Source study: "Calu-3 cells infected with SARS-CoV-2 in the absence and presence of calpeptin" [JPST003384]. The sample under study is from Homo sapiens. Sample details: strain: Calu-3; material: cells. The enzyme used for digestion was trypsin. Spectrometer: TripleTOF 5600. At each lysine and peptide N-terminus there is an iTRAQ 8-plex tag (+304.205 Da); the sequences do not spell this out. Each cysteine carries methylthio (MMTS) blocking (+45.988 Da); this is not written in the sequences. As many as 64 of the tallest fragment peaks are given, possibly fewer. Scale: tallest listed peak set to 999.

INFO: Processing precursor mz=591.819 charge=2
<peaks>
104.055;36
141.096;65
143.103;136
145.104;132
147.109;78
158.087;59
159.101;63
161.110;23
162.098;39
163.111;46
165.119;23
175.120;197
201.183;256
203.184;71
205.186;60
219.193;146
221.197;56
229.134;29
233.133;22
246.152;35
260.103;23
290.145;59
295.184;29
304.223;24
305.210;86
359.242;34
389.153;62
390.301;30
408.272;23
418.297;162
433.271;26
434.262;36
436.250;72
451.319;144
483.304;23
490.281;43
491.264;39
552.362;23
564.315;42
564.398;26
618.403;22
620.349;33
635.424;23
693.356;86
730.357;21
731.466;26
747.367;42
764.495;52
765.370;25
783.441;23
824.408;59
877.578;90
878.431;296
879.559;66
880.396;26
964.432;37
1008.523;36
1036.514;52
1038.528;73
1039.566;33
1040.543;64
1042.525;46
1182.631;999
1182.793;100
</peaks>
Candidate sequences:
* MQEMIAR	90%
PTMs: only the fixed ones
Calculated mass: 1181.6204 Da
Intensity explained: 35%
Cleavages seen: 6 of 6
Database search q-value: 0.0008
Protein match: Septin-2 (SEPTIN2, Q15019)
Organism: Homo sapiens
Order taken from the database: none
Explained peaks: 175.120 [y1 +R], 246.152 [y2 +A], 359.242 [y3 +I], 490.281 [y4 +M], 747.367 [y6 +QE], 436.250 [b1 +M], 564.315 [b2 +Q], 693.356 [b3 +E], 824.408 [b4 +M], 1008.523 [b6 +IA], 229.134 [y2-17], 730.357 [y6-17], 1182.631 [prec], 104.055 [imm M]